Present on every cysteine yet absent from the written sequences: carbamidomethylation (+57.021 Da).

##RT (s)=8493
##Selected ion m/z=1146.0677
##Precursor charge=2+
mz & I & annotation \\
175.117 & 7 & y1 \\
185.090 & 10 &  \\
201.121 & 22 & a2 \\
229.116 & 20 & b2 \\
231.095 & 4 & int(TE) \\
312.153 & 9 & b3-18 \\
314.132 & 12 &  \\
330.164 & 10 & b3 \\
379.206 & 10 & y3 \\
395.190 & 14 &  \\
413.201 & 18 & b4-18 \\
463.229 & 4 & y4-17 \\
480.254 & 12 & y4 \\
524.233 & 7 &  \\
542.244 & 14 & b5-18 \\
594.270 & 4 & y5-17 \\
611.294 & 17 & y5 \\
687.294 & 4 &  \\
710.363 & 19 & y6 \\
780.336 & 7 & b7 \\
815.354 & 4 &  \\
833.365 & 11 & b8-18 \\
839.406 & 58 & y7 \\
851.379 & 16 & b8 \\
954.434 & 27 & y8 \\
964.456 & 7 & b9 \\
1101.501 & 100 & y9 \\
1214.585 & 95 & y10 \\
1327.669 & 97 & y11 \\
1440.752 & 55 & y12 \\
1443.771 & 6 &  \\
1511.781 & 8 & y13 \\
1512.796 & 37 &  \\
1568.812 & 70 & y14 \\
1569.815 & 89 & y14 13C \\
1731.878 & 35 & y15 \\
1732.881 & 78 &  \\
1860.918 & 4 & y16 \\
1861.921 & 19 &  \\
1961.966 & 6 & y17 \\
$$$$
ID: DITTEYGALLIFDEVMTGFR
Confidence in the match: high, 99%
Modified residues: none
Chemical formula: C104H159N23O33S
Calculated monoisotopic mass: 2290.1191 Da
Intensity explained: 82%
Bond coverage: 17 of 19
Neutral mass: 2290.121 Da
Order not shown by the fragments: D1-I2, G18-F19

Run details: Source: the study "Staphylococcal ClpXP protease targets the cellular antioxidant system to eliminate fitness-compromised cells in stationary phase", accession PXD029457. The sample originates from Staphylococcus aureus. Proteins were subjected to digestion with trypsin. Note that the instrument was Orbitrap Fusion Lumos.